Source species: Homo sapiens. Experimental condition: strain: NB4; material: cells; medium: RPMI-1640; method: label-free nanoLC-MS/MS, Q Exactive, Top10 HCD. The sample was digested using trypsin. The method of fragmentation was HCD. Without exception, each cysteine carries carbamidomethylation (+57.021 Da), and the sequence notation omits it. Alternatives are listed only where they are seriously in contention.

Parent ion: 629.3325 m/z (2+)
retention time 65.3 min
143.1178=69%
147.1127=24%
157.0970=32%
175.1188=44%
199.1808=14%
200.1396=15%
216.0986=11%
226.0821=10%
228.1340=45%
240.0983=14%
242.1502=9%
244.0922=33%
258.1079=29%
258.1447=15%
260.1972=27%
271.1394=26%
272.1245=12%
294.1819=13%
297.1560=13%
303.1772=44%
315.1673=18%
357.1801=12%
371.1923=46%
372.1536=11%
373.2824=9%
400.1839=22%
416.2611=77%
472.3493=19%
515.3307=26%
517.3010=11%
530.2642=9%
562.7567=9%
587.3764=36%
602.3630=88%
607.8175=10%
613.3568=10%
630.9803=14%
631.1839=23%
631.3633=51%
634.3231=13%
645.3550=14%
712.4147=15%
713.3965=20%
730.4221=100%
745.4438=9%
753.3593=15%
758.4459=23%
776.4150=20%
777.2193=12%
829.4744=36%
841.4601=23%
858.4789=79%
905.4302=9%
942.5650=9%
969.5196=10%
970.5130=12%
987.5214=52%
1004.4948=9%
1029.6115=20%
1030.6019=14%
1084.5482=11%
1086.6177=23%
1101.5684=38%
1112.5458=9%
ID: [+43.0058]-LNEQQSVLQR
Confidence: 0.99
Organism: Homo sapiens; Measured neutral mass: 1256.650 Da
Fragment assignments:
| m/z | ion |
|---|---|
| 730.4221 | y6+ |
| 602.3630 | y5+ |
| 858.4789 | y7+ |
| 416.2611 | y3+ |
| 987.5214 | y8+ |
| 175.1188 | y1+ |
| 303.1772 | y2+ |
| 1101.5684 | y9+ |
| 244.0922 | int NE |
| 157.0970 | b1+ |
| 258.1079 | int EQ |
| 271.1394 | b2+ |
| 515.3307 | y4+ |
| 841.4601 | y7-NH3+ |
| 400.1839 | b3+ |
| 713.3965 | y6-NH3+ |
| 315.1673 | int QSV |
| 712.4147 | y6-H2O+ |
| 240.0983 | int EQ-H2O |
| 297.1560 | int QSV-H2O |
| 372.1536 | int NEQ |
| 216.0986 | int QS |
| 969.5196 | y8-H2O+ |
| 226.0821 | int NE-H2O |
| 242.1502 | int LQ |